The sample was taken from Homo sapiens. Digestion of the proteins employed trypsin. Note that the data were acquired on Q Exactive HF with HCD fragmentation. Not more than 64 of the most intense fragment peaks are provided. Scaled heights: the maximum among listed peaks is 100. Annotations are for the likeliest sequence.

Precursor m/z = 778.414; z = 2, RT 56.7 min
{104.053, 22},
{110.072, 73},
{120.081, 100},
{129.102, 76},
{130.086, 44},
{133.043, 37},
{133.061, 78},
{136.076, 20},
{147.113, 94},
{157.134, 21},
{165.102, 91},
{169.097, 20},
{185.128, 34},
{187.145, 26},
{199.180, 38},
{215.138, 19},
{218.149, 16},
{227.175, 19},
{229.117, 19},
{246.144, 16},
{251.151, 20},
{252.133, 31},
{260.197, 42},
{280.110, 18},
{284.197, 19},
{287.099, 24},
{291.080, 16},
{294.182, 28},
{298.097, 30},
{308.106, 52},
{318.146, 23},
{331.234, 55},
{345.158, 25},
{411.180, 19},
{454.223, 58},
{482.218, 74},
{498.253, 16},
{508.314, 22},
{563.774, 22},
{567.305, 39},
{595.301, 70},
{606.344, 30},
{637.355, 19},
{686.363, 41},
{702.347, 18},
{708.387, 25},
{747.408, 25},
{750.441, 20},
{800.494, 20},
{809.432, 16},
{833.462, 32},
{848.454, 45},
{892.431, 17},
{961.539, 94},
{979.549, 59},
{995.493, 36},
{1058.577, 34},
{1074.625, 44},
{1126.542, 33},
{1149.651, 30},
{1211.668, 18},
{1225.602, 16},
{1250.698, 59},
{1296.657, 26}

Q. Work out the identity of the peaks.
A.
104.053: imm(M)
110.072: imm(H)
129.102: y1-H2O
130.086: y1-NH3
133.043: imm(C(cam))
147.113: y1
157.134: a2
185.128: b2
187.145: LT-CO internal
199.180: IL-CO internal
215.138: LT internal
227.175: IL internal
251.151: HI internal
260.197: y2
284.197: VAI internal
298.097: C(+57.02)H internal
331.234: y3
345.158: b3
411.180: C(+57.02)HI internal
454.223: a4
482.218: b4
498.253: b9++
563.774: b10++
567.305: a5
595.301: b5
606.344: y11++
686.363: y12++
708.387: b6
747.408: y7
809.432: b7
848.454: y8
961.539: y9
995.493: b9
1074.625: y10
1126.542: b10
1225.602: b11

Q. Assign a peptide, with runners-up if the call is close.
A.
* LAC(+57.02)HILTGEMVAIK (prob. 0.90)

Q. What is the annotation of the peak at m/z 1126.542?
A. The signal at m/z 1126.542 is annotated b10: the first 10 residues (LACHILTGEM), charge 1+.

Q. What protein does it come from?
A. Maternal embryonic leucine zipper kinase (MELK, Q14680), residues 27 to 40.